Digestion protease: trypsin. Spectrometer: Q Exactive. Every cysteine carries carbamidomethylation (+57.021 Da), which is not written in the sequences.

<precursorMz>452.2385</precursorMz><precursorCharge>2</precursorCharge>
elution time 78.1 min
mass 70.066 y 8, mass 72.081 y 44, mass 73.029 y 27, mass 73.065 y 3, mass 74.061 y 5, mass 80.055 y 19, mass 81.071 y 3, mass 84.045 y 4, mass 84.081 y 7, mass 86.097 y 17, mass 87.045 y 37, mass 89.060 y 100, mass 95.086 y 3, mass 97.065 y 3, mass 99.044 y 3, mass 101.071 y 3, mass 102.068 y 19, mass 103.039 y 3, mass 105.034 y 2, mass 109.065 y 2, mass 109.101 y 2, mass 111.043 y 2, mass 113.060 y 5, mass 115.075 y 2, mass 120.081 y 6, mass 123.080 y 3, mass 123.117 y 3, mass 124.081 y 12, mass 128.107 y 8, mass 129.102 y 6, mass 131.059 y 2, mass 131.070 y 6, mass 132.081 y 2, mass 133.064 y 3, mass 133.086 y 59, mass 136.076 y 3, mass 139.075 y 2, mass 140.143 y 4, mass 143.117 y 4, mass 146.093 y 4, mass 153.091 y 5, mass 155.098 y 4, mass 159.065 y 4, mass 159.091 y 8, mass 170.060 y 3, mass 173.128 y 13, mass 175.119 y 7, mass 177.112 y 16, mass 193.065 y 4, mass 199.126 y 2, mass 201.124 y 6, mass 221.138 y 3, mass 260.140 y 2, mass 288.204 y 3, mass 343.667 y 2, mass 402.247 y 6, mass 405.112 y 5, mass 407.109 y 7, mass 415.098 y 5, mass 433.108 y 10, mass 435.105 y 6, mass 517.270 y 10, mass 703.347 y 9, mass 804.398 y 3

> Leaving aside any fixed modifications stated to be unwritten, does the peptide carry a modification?
No, nothing to report.

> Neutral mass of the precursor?
Mass (neutral) 902.462 Da, computed as (m/z − 1.00728) × 2.

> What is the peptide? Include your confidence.
VTWDQVR
Confidence: 98%
Competing matches: -

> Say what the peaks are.
175.119 = y1; 402.247 = y3; 517.270 = y4; 703.347 = y5; 804.398 = y6; 201.124 = b2; 343.667 = y5-NH3²⁺; 173.128 = a2; 72.081 = imm(V); 74.061 = imm(T); 84.045 = imm(Q-NH3); 101.071 = imm(Q); 159.091 = imm(W)

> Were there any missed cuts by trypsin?
None were missed.

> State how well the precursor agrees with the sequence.
The calculated m/z equals 452.2378; accordingly, the error equals +1.6 ppm.